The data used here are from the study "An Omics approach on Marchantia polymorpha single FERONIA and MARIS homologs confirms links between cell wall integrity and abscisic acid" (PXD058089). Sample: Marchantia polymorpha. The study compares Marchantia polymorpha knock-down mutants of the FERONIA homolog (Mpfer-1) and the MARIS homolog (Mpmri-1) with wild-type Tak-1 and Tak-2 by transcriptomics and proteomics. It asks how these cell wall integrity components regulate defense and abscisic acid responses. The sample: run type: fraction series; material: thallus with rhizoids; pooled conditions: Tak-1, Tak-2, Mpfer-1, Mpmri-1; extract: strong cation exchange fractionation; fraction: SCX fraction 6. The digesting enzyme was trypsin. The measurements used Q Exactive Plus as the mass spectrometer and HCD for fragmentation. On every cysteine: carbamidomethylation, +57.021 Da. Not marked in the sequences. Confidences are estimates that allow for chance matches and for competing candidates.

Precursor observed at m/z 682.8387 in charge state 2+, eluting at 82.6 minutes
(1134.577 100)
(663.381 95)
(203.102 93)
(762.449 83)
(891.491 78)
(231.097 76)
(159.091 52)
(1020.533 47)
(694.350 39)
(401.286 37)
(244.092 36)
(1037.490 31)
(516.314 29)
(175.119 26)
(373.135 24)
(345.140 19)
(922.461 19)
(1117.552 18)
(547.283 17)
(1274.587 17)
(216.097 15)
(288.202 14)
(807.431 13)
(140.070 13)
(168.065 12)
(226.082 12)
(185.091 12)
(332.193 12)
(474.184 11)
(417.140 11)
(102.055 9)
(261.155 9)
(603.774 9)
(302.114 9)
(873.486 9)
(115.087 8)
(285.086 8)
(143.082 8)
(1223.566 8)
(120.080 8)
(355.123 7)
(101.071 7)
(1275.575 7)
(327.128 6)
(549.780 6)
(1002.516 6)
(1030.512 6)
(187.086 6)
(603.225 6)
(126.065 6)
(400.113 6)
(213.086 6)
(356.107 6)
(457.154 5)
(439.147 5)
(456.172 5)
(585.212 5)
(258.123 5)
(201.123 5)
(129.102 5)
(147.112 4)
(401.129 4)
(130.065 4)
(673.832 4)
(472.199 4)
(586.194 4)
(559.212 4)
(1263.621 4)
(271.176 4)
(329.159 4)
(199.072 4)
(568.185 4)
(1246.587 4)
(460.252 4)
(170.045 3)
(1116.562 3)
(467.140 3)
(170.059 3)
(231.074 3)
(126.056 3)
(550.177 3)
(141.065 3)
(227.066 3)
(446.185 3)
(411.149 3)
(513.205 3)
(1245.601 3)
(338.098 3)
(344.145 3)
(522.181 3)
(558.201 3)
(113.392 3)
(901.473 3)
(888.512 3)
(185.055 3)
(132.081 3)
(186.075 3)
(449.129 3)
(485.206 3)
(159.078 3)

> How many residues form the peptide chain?
11 amino acid residues.

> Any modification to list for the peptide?
No modification to report.

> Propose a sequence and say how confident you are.
TENEEVFDILR (secure, 99%)

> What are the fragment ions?
imm. E = 102.055, imm. F = 120.080, y(1) = 175.119, a(2) = 203.102, b(2)-H2O = 213.086, int(EN-CO) = 216.097, int(EN-H2O) = 226.082, b(2) = 231.097, int(EN) = 244.092, y(2)-NH3 = 271.176, y(2) = 288.202, b(3)-H2O = 327.128, y(5)(2+) = 332.193, b(3) = 345.140, int(ENE-H2O) = 355.123, int(ENE) = 373.135, y(3) = 401.286, a(4) = 446.185, b(4)-H2O = 456.172, b(4)-NH3 = 457.154, int(NEEV) = 472.199, b(4) = 474.184, y(4) = 516.314, b(5)-H2O = 585.212, b(5)-NH3 = 586.194, b(5) = 603.225, y(5) = 663.381, p-H2O(2+) = 673.832, y(6) = 762.449, y(7)-H2O = 873.486, y(7) = 891.491, y(8)-H2O = 1002.516, y(8) = 1020.533, y(9)-H2O = 1116.562, y(9)-NH3 = 1117.552, y(9) = 1134.577, y(10)-H2O = 1245.601, y(10)-NH3 = 1246.587, y(10) = 1263.621